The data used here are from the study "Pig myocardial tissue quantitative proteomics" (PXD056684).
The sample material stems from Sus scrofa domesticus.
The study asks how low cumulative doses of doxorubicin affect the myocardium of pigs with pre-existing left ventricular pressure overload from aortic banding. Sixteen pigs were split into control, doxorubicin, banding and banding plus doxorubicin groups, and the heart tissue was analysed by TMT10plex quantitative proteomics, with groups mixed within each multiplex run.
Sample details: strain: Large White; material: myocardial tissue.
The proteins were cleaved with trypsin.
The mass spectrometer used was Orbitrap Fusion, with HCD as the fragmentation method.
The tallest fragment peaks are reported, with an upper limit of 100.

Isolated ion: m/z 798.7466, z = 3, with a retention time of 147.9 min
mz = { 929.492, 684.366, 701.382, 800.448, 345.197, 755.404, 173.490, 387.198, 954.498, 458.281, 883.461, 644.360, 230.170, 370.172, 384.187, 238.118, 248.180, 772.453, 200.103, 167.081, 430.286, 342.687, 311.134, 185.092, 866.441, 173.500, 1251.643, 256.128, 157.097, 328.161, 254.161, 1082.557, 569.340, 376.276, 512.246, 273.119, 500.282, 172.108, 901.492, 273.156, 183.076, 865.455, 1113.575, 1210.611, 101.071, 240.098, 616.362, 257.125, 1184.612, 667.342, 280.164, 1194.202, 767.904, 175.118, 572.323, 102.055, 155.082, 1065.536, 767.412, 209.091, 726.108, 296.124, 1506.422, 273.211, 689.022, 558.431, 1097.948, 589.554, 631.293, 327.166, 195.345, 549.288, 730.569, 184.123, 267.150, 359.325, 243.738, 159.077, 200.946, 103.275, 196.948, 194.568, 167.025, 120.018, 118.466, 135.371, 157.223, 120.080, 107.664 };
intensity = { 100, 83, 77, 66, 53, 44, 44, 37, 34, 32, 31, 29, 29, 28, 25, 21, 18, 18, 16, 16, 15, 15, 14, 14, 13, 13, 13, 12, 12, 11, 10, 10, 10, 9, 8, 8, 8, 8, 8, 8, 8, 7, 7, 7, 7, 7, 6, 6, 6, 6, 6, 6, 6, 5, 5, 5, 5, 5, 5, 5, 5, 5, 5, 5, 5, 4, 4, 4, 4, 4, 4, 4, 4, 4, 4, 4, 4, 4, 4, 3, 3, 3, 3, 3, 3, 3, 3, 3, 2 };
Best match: (+229.16)-DIWGVEPSAQQAQAPSLPRD
P(correct): 0.99
Calculated mass: 2393.2178 Da | Share of listed intensity explained: 77% | Backbone bonds with an ion: 15 of 19 | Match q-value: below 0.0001
Peaks accounted for: 929.492 b6, 684.366 y6, 701.382 b4, 800.448 b5, 345.197 b1, 755.404 y7, 387.198 y3, 954.498 y9, 458.281 b2, 883.461 y8, 644.360 b3, 230.170 whole tag, 370.172 y3-NH3, 384.187 int(PSAQ), 238.118 int(PSA-H2O), 772.453 a5, 200.103 int(AQ), 167.081 int(PS-H2O), 430.286 a2, 342.687 y6++, 185.092 int(PS), 866.441 y8-NH3, 256.128 int(PSA), 157.097 int(GV), 328.161 int(AQQ), 254.161 int(PR), 1082.557 y10, 512.246 int(PSAQQ), 273.119 y2-NH3, 500.282 y4, 172.108 int(AQ-CO), 901.492 a6, 865.455 y8-H2O, 1113.575 b8, 1210.611 y11, 101.071 imm. Q, 616.362 a3, 257.125 int(QQ), 1184.612 b9, 667.342 y6-NH3, 102.055 imm. E, 1065.536 y10-NH3, 159.077 int(SA)